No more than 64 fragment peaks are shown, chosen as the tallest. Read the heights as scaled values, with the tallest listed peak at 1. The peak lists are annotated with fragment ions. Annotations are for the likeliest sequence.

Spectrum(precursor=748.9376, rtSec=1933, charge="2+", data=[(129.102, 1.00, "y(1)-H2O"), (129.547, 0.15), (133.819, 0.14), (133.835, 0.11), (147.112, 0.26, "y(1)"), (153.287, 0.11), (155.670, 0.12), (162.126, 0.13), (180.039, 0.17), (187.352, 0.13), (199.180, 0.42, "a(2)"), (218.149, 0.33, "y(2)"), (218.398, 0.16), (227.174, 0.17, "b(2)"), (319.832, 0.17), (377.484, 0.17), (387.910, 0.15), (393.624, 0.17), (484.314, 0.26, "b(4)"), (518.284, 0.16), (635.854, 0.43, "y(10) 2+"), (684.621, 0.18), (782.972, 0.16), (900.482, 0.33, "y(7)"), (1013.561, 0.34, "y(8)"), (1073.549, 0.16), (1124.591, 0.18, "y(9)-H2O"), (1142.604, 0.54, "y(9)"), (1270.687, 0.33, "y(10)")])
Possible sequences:
1. IIKEIYKDLYAK (confidence 0.99)
Cleavages seen: 6 of 11
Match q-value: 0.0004
From protein: AMP-dependent synthetase and ligase (Fjoh_4728, A5FAN8)
Residues: 576-587
Protein's organism: Flavobacterium johnsoniae
Neutral mass: 1495.861 Da
Stretches of unproven order: Y6-Y10

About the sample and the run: The analysed material came from Flavobacterium johnsoniae UW101. Sample details: strain: UW101; extract: SDS-PAGE gel bands, trypsin digest. Enzymatic digestion was performed using trypsin. Acquisition was done on Orbitrap Fusion Lumos.